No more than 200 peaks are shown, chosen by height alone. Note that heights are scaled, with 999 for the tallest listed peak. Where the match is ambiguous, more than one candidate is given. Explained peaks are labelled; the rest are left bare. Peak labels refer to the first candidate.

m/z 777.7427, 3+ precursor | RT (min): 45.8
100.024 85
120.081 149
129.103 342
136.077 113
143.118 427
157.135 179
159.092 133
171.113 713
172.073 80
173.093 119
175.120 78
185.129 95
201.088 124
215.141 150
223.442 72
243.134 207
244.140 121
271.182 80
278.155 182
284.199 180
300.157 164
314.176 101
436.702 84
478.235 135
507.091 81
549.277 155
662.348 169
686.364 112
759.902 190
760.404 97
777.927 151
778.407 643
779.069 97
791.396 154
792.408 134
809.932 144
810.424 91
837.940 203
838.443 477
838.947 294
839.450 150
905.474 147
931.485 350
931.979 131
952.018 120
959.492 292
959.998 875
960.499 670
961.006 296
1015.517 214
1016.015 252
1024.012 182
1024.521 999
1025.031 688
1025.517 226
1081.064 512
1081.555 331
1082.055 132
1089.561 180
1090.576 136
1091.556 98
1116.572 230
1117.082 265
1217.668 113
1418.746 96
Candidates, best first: no reliable match

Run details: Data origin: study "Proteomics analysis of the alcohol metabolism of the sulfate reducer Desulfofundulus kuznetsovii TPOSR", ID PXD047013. The material is from Desulfofundulus sp. TPOSR. Experimental condition: strain: TPOSR (DSM 110707); genome: GCF_011393055.1; material: cells; treatment: lactate (20 mM) as electron donor; time: mid-exponential phase. Enzymatic digestion was performed using trypsin. The mass spectrometer used was Orbitrap Exploris 480, with HCD as the fragmentation method.